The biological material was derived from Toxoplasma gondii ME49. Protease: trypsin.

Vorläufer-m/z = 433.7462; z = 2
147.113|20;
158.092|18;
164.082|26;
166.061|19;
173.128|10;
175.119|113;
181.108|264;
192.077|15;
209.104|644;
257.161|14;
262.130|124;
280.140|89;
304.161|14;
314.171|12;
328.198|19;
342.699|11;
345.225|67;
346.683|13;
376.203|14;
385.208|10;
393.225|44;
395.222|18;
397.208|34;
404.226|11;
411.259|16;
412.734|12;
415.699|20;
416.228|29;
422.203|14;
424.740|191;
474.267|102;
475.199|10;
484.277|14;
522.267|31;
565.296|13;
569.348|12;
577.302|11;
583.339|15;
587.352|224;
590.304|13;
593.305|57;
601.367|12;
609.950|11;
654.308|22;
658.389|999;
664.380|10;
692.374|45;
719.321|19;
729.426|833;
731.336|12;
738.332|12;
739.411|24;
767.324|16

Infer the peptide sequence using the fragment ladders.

With m/z 433.7462 and charge 2+, the precursor has a neutral mass of 865.478 Da.

From a start of water plus a proton (19.018), the y ions read from the C-terminal end:
y1 175.119: +156.101 = R
y3 345.225: +170.106 = possibly A + V, or G + L/I (order not shown)
y4 474.267: +129.042 = E
y5 587.352: +113.085 = L/I
y6 658.389: +71.037 = A
y7 729.426: +71.037 = A
How far from the last y ion to MH+? 137.06 = H

b ladder (N-terminus first), start = proton (1.007):
b2 209.104: +208.097 = possibly A + H (order not shown)
b3 280.140: +71.036 = A
b4 393.225: +113.085 = L/I
b5 522.267: +129.042 = E
b6 593.305: +71.038 = A
b7 692.374: +99.069 = V
(MH+ - H2O) less the final b ion: 156.10 = R

Answer: the peptide is HAALEAVR, with calculated mass 865.477 Da. These steps cannot tell L from I.

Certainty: firm, 99%
Ion assignments:
158.092 → y1-NH3
175.119 → y1
181.108 → a2
209.104 → b2
257.161 → y2-NH3
262.130 → b3-H2O
280.140 → b3
314.171 → int ALE
328.198 → y3-NH3
345.225 → y3
385.208 → int AALE
393.225 → b4
424.740 → precursor-H2O++
474.267 → y4
522.267 → b5
587.352 → y5
593.305 → b6
658.389 → y6
664.380 → a7
692.374 → b7
729.426 → y7